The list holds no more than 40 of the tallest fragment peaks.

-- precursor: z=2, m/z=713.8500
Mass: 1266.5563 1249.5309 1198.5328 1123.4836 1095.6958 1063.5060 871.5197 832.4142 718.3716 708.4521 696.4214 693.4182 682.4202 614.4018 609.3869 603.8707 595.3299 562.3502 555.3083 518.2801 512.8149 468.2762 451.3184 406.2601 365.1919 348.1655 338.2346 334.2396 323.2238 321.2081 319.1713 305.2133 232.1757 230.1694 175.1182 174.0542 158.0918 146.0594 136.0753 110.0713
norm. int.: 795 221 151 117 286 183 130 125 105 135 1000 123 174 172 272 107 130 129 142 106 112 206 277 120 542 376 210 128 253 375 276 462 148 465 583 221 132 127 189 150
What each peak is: y1 175.1182 | y2 365.1919 | b1 468.2762 | b2 555.3083 | b3 718.3716 | b4 832.4142 | y1-NH3 158.0918 | y2-NH3 348.1655 | immonium Y 136.0753 | tag ion 305.2133
Putative peptide: [+304.2071]-YSYNTEW[+3.9949]R
ID confidence: 0.90
Elemental formula: C58[13C]7H92N14[15N]2O20
Calculated mass: 1425.6849 Da
Matched intensity: 29%
Bonds covered: 6 of 7
Species: Mus musculus
Order not fixed by the main ion series: T5-E6

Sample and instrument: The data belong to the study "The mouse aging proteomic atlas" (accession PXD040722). This one is from Mus musculus. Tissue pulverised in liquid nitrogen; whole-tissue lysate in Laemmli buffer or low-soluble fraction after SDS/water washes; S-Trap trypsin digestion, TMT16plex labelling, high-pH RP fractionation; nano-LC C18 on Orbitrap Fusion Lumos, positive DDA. The digest was prepared with trypsin. What were the spectra measured on? Orbitrap Fusion Lumos.